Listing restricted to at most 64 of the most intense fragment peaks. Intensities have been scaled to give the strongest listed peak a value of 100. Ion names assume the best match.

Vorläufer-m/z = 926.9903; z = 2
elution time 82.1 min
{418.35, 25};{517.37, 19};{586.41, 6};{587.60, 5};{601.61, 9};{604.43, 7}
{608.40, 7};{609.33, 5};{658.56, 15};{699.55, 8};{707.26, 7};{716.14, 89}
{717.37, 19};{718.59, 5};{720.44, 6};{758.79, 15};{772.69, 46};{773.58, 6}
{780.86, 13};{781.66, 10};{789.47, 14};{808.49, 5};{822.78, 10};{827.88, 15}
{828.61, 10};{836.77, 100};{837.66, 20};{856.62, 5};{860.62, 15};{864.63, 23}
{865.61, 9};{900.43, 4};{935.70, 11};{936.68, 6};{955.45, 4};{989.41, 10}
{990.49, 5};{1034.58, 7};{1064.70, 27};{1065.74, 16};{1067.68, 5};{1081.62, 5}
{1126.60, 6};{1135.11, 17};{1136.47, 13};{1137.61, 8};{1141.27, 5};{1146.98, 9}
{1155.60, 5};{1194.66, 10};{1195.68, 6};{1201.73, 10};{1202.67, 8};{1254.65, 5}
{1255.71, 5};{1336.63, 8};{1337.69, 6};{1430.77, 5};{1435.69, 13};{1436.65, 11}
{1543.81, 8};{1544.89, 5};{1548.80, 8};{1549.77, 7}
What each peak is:
789.47  y6
989.41  y8 +AE
1136.47  y9 +F
1336.63  y11 +SL
1435.69  y12 +V
418.35  b1 +[iTRAQ8plex]-I
517.37  b2 +V
604.43  b3 +S
864.63  b5 +LF
935.70  b6 +A
1064.70  b7 +E
1201.73  b8 +H
601.61  b8++
658.56  b9++ +N
1430.77  b10 +D
716.14  b10++
1543.81  b11 +L
772.69  b11++
836.77  b12++ +Q
900.43  y7-H2O
586.41  b3-H2O
699.55  b4-H2O
865.61  b5 13C
936.68  b6 13C
990.49  y8 13C
1065.74  b7 13C
1137.61  y9 13C
1202.67  b8 13C
1337.69  y11 13C
1436.65  y12 13C
1544.89  b11 13C
Proposed sequence: [iTRAQ8plex]-IVSLFAEHNDLQY (0.99)
Modifications: an iTRAQ 8-plex tag on the N-terminus
Formula: C78[13C]7H129N20[15N]O25
Precursor neutral mass: 1851.966 Da
Order not shown by the fragments: none

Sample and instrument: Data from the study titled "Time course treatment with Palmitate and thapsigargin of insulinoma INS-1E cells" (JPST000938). In terms of species, the sample is from Rattus rattus. Experimental condition: material: INS-1E insulinoma cells; strain: INS-1E. Proteolysis was carried out with trypsin. For these measurements the instrument was LTQ Orbitrap Velos and fragmentation was done by CID. MS2 resolution: low (0.5 m/z tolerance).